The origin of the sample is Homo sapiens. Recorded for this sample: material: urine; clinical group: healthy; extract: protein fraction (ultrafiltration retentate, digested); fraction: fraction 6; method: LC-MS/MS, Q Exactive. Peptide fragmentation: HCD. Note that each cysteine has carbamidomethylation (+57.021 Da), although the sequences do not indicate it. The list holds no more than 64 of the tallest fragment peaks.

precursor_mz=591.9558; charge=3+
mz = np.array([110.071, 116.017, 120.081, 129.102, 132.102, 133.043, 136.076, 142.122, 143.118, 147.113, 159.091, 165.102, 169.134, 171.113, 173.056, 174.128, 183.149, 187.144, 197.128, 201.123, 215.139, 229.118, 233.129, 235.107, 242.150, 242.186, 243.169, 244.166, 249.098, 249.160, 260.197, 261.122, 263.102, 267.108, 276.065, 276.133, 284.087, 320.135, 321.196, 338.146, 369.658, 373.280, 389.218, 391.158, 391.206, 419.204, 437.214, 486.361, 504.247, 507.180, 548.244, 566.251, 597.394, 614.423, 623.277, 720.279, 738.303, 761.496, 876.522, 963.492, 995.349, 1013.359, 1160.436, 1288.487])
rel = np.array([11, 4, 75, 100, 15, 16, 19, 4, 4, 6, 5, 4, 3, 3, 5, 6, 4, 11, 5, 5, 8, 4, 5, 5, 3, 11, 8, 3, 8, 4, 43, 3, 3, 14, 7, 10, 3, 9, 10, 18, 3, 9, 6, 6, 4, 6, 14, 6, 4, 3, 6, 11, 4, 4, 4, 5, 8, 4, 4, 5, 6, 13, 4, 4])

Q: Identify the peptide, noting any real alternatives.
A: EHAVEGDCDFQLLKL
Estimated probability: 99%

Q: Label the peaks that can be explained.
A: 110.071 immonium H | 120.081 immonium F | 132.102 y1 | 133.043 immonium C(cam) | 143.118 int AV-CO | 171.113 int AV | 173.056 int GD | 187.144 y3(2+) | 201.123 int VE-CO | 229.118 int VE | 235.107 int DF-CO | 242.150 int QL | 242.186 y2-H2O | 243.169 y2-NH3 | 249.098 b2-H2O | 260.197 y2 | 263.102 int DF | 267.108 b2 | 276.065 int DC | 276.133 int FQ | 320.135 b3-H2O | 338.146 b3 | 369.658 b7(2+) | 373.280 y3 | 389.218 int FQL | 391.158 int DFQ | 419.204 b4-H2O | 437.214 b4 | 486.361 y4 | 504.247 int DFQL | 507.180 b9(2+) | 548.244 b5-H2O | 566.251 b5 | 597.394 y5-NH3 | 614.423 y5 | 623.277 b6 | 738.303 b7 | 761.496 y6 | 876.522 y7 | 995.349 b9-H2O | 1013.359 b9 | 1160.436 b10 | 1288.487 b11

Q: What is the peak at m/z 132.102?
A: At m/z 132.102: y1, corresponding to the last residue (L), charge 1+.

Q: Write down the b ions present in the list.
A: b2, b3, b4, b5, b6, b7, b9, b10 and b11.

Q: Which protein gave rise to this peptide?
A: Alpha-2-HS-glycoprotein (AHSG, P02765), residues 107 to 121.